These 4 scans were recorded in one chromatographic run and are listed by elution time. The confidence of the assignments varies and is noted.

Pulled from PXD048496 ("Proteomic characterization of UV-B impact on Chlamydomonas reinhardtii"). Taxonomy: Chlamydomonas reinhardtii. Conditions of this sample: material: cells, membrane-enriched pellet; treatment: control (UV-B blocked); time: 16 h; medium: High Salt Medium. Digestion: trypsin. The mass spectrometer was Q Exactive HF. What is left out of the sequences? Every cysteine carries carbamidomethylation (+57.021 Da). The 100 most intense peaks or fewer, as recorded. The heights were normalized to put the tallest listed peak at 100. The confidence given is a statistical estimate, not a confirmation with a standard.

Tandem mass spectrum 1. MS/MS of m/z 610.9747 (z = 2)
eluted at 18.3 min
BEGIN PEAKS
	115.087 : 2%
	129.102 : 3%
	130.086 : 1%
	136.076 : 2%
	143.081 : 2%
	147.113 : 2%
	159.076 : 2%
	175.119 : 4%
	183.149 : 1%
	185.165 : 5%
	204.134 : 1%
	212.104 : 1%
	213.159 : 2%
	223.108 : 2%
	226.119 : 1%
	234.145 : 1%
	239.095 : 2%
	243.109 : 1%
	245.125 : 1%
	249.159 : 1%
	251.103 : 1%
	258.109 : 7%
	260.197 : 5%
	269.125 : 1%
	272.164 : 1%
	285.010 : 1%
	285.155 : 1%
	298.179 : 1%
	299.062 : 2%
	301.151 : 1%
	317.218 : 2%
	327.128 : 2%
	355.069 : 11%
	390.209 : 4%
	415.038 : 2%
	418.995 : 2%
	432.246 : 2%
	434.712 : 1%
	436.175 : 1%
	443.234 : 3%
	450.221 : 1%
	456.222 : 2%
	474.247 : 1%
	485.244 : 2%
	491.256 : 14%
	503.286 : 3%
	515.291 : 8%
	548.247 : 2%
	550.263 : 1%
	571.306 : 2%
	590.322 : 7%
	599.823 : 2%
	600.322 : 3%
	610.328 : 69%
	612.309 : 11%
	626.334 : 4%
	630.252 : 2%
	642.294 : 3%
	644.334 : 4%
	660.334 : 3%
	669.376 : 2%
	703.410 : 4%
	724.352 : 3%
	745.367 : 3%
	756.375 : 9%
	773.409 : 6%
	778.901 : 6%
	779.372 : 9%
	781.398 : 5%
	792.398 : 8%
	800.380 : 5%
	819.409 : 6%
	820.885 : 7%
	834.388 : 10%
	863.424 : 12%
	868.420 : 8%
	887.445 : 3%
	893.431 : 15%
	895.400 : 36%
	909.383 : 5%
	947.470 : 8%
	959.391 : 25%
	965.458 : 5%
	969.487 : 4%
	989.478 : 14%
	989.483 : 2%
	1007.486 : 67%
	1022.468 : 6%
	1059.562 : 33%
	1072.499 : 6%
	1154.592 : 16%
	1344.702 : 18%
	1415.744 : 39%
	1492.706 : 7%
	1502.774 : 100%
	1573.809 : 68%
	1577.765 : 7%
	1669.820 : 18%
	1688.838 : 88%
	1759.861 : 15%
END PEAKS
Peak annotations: no assignments
Interpretation: unassigned

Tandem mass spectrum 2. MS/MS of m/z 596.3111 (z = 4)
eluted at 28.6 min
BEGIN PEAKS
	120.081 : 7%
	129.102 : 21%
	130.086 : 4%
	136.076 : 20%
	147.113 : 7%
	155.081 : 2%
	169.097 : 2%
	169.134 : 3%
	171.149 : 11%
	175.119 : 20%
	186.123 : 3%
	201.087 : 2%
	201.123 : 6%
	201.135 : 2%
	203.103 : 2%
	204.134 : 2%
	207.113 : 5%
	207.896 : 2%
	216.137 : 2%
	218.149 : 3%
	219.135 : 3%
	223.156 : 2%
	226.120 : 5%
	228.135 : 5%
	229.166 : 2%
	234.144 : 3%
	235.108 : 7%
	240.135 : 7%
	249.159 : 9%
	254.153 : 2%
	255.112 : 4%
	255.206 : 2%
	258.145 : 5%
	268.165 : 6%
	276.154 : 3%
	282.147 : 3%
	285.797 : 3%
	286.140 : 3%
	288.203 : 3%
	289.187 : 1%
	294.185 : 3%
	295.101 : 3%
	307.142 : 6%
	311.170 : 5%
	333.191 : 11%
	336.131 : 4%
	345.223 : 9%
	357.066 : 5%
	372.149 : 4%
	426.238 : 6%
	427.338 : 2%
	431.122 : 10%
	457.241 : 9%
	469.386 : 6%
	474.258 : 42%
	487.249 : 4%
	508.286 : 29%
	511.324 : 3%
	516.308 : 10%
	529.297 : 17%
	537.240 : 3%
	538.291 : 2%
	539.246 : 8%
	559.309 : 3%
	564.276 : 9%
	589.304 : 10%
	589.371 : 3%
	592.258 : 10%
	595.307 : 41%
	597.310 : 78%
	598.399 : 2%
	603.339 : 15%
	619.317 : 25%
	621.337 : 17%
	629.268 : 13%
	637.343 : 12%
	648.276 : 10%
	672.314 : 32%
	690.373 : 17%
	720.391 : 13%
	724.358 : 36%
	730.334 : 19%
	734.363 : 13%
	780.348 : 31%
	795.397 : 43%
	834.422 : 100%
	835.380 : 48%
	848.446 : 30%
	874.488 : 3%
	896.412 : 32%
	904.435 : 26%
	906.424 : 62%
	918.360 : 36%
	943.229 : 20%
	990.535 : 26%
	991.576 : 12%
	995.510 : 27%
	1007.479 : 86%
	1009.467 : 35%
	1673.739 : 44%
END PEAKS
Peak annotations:
| m/z | ion |
|---|---|
| 129.102 | y1-H2O |
| 130.086 | y1-NH3 |
| 136.076 | immonium Y |
| 147.113 | y1 |
| 171.149 | a2 |
| 216.137 | y2-H2O |
| 234.144 | y2 |
| 474.258 | y10^2 |
| 516.308 | y5 |
| 603.339 | y6 |
| 629.268 | b6-H2O |
| 690.373 | y7 |
| 848.446 | y9 |
Interpretation: VVEGM(ox)DVVYKVEAVGTSSGKPSK (moderate)

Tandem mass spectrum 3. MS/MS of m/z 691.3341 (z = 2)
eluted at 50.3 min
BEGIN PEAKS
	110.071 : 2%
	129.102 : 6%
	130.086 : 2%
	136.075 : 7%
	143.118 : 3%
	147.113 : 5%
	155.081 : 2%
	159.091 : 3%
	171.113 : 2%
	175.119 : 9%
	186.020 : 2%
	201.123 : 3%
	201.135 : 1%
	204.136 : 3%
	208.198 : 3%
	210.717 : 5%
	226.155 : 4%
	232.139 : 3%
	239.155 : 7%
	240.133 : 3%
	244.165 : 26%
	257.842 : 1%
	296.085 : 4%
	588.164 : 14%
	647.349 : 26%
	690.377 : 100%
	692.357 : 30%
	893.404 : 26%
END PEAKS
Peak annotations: no assignments
Interpretation: not identified

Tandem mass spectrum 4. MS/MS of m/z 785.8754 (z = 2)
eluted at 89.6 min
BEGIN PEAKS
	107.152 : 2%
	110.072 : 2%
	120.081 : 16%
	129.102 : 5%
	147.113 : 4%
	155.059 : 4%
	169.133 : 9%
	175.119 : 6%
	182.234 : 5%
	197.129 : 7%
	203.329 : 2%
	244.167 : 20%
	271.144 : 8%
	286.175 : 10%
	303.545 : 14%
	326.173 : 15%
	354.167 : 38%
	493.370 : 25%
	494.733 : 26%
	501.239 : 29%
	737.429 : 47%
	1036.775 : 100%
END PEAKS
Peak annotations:
| m/z | ion |
|---|---|
| 120.081 | immonium F |
| 129.102 | y1-H2O |
| 147.113 | y1 |
| 197.129 | a2 |
| 244.167 | y2 |
| 326.173 | a3 |
| 354.167 | b3 |
| 501.239 | b4 |
Interpretation: (pyro)-QIEFYFSDSNLPK (moderate)